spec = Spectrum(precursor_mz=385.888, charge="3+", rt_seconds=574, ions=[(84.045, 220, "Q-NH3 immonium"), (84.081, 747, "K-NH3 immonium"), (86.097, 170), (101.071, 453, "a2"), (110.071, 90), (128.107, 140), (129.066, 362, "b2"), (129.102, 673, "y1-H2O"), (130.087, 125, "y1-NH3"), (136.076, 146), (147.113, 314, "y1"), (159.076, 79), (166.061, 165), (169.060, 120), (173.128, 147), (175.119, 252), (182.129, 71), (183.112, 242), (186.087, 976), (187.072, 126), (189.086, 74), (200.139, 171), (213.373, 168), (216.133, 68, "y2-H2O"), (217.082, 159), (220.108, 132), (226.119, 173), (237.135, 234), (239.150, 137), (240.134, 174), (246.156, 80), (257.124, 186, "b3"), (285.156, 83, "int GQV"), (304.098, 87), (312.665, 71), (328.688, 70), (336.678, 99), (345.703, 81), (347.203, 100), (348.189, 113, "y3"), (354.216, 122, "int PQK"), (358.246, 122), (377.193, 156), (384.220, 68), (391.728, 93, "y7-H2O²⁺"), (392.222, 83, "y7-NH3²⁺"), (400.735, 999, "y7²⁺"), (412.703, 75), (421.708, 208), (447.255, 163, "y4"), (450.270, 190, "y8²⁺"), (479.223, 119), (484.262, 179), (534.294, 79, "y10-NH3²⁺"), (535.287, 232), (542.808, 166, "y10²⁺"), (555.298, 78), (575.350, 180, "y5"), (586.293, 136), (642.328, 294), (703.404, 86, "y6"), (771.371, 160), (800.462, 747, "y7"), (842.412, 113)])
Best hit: AGQVPQKVNSK, probability 0.99
Modified residues: none
Molecular formula: C49H86N16O16
Calculated monoisotopic mass: 1154.6408 Da
Intensity explained: 48%
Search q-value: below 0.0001
Precursor neutral mass: 1154.642 Da
Order taken from the database: N9-S10

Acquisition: Sample source (organism): Maribacter sp. MAR_2009_72. The sample: strain: MAR_2009_72 (DSM 29384); material: cells; medium: HaHa_100V with 0.3 g/L casamino acids; treatment: galactose; dose: 2 g/L; time: harvest at OD600 0.25. The proteins underwent trypsin digestion. Instrument = Q Exactive HF; fragmentation = HCD.